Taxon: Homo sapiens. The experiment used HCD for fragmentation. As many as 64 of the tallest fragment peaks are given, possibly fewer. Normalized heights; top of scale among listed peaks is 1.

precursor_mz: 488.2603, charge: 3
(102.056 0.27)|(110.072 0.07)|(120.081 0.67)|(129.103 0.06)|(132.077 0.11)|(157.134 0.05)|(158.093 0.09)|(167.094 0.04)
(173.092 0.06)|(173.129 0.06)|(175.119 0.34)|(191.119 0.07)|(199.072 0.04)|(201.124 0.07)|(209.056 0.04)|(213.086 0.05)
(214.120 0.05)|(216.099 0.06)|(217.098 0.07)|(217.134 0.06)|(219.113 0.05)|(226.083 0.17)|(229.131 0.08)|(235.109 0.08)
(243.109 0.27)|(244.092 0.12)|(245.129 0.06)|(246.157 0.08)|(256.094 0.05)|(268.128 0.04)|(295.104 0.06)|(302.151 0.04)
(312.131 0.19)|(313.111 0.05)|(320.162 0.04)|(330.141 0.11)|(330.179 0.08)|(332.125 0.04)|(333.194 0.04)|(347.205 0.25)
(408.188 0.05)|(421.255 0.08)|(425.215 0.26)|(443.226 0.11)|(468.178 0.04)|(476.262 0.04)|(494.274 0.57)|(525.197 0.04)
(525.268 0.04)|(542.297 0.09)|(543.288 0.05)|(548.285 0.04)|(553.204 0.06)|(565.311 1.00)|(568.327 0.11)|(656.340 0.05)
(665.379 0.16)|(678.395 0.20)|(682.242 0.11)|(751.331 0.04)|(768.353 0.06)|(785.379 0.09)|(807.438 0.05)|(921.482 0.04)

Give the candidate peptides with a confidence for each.
#1 NQSLVNELAFTAR (99%)

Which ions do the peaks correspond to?
175.119 [y1] | 246.157 [y2] | 347.205 [y3] | 494.274 [y4] | 565.311 [y5] | 678.395 [y6] | 807.438 [y7] | 921.482 [y8] | 243.109 [b2] | 330.141 [b3] | 443.226 [b4] | 542.297 [b5] | 656.340 [b6] | 785.379 [b7] | 158.093 [y1-NH3] | 229.131 [y2-NH3] | 330.179 [y3-NH3] | 476.262 [y4-H2O] | 548.285 [y5-NH3] | 226.083 [b2-NH3] | 312.131 [b3-H2O] | 425.215 [b4-H2O] | 525.268 [b5-NH3] | 768.353 [b7-NH3] | 173.092 [int TA] | 173.129 [int SL-CO] | 191.119 [int AF-CO] | 201.124 [int SL] | 214.120 [int VN] | 216.099 [int QS] | 219.113 [int AF] | 244.092 [int NE] | 302.151 [int AFT-H2O] | 320.162 [int AFT] | 102.056 [imm E] | 120.081 [imm F]

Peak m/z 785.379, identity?
The peak at m/z 785.379 is assigned to b7, which represents the first 7 residues (NQSLVNE), charge 1+.

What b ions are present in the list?
b2, b3, b4, b5, b6 and b7.